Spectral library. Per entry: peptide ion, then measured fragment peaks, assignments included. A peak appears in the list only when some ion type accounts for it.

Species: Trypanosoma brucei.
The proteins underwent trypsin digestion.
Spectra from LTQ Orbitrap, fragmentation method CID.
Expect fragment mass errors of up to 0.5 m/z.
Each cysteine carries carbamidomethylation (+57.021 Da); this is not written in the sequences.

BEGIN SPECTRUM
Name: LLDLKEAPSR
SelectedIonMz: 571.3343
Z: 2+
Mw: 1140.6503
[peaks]
559.3|10000 "y5"
458.4|5111 "y8(2+)"
430.3|5016 "y4"
687.4|3963 "y6"
342.2|3395 "b3"
562.7|3353 "prec-18(2+)"
800.5|2371 "y7"
400.8|2254 "y7(2+)"
915.5|2207 "y8"
560.4|1952 "y5 isotope"
359.3|1739 "y3"
916.4|1536 "y8 isotope"
712.5|1520 "b6"
801.5|1240 "y7 isotope"
688.4|1150 "y6 isotope"
427.3|841 "a4"
694.5|801 "b6-18"
227.1|693 "b2"
199.3|522 "a2"
175.1|517 "y1"
431.3|488 "y4 isotope"
713.4|351 "b6 isotope"
END SPECTRUM
How sure: near certain, 99%

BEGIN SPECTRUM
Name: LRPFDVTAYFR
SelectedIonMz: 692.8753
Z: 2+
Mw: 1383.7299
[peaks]
756.4|10000 "y6"
1115.5|9668 "y9"
629.4|5938 "b5"
1116.5|4309 "y9 isotope"
636.6|3115 "y10(2+)"
253.1|2634 "b2-17"
630.4|1759 "b5 isotope"
757.4|1654 "y6 isotope"
1063.6|1550 "b9"
871.5|1237 "y7"
1210.9|1212 "b10"
683.9|1138 "prec-18(2+)"
558.6|955 "y9(2+)"
270.3|844 "b2"
657.4|831 "y5"
900.6|439 "b8"
END SPECTRUM
How sure: near certain, 99%

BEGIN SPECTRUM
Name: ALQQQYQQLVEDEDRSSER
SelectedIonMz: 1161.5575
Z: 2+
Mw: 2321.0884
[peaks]
860.4|10000 "b7"
634.4|9468 "y5"
993.5|7905 "y8"
877.3|4807 "y14(2+)"
1200.5|4543 "b10"
715.4|4370 "b6-17"
635.4|4175 "y5 isotope"
704.4|3528 "a6"
478.2|3228 "y4"
460.3|2439 "y4-18"
749.3|2206 "y6"
1688.7|2203 "b14"
1329.8|2087 "b11"
1183.5|1990 "b10-17"
1556.7|1913 "b13-17"
1201.6|1907 "b10 isotope"
END SPECTRUM
How sure: near certain, 99%

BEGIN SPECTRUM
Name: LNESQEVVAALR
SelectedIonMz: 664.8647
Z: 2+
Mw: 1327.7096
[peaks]
430.3|10000 "y4"
529.4|9131 "y5"
972.5|7896 "y9"
757.5|6987 "y7"
628.4|5508 "y6"
1101.6|5342 "y10"
885.6|3557 "y8"
359.3|3408 "y3"
973.6|3140 "y9 isotope"
288.3|2754 "y2"
800.3|2527 "b7"
899.3|2488 "b8"
608.4|2275 "y11(2+)"
783.4|2272 "b7-17"
629.4|1968 "y6 isotope"
1041.6|1710 "b10"
970.5|1616 "b9"
886.7|1536 "y8 isotope"
357.2|1498 "b3"
1154.6|1495 "b11"
572.4|1417 "b5"
228.2|1401 "b2"
953.6|1377 "b9-17"
1102.5|1373 "y10 isotope"
701.3|1304 "b6"
431.4|1259 "y4 isotope"
758.5|901 "y7 isotope"
952.6|853 "b9-18"
551.3|735 "y10(2+)"
784.4|703 "b7-17 isotope"
END SPECTRUM
How sure: near certain, 99%

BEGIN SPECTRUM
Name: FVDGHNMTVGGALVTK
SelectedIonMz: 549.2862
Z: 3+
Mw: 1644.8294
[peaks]
645.5|10000 "y7"
700.5|9087 "y14(2+)"
492.2|6304 "b9-18(2+)"
588.4|4224 "y6"
501.3|3362 "b9(2+)"
451.6|3301 "b8(2+)"
902.3|2632 "b8"
744.5|2407 "y8"
219.2|1042 "a2"
460.2|1042 "y4"
529.7|976 "b10(2+)"
643.2|711 "y13(2+)"
429.0|689 "y13(3+)"
END SPECTRUM
How sure: near certain, 99%